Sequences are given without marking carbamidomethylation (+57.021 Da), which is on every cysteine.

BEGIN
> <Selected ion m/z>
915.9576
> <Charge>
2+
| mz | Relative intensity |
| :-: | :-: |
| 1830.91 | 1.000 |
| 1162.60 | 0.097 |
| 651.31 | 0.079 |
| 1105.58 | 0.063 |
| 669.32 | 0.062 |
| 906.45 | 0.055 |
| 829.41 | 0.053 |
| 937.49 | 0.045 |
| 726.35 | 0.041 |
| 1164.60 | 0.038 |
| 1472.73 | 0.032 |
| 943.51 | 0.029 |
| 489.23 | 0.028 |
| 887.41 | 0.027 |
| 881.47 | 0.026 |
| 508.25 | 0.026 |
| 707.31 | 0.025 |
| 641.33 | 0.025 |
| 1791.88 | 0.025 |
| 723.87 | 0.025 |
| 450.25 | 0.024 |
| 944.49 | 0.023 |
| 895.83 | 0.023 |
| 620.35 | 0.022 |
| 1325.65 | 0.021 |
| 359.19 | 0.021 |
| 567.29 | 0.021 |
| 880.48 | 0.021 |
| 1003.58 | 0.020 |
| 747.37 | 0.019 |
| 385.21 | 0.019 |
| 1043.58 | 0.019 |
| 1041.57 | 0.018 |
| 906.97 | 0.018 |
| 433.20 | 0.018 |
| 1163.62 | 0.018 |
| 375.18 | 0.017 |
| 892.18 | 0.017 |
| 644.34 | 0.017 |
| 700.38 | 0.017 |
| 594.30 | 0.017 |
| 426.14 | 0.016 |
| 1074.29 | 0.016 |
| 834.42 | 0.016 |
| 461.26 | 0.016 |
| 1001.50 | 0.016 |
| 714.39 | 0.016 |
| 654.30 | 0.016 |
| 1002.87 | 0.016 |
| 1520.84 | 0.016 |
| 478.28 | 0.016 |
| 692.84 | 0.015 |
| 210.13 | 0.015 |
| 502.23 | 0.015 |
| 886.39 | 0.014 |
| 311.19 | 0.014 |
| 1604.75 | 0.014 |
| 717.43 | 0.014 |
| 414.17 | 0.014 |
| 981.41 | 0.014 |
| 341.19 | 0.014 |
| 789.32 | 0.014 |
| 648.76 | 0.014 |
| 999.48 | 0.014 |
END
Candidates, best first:
- GSK(hib)FYGPAGPYGIFAGR | fairly confident, 85%
PTMs: hydroxyisobutyrylation on K3
Mass error: -5.1 ppm
Bond coverage: 8 of 16
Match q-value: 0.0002
From protein: Membrane-associated progesterone receptor component 2 (Pgrmc2, Q80UU9)
Residues: 127-143
Protein's organism: Mus musculus
Observed mass: 1829.901 Da
What each peak is: 450.25 [y(4)] | 620.35 [y(6)] | 880.48 [y(8)] | 937.49 [y(9)] | 1105.58 [y(11)] | 1162.60 [y(12)] | 1325.65 [y(13)] | 1472.73 [y(14)] | 359.19 [b(3)] | 669.32 [b(5)] | 726.35 [b(6)] | 341.19 [b(3)-18] | 651.31 [b(5)-18] | 641.33 [a(5)] | 1830.91 [parent]

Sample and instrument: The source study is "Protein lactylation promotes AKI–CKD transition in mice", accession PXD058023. The sample analysed here came from Mus musculus. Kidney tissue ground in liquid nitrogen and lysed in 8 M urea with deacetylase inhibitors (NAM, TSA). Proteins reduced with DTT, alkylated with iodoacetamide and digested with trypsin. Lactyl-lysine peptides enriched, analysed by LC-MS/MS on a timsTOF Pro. Conditions of this sample: material: kidney. Protease for the digest: trypsin. The data come from timsTOF Pro. Fragment peaks have been charge-reduced to 1+ wherever their charge could be determined.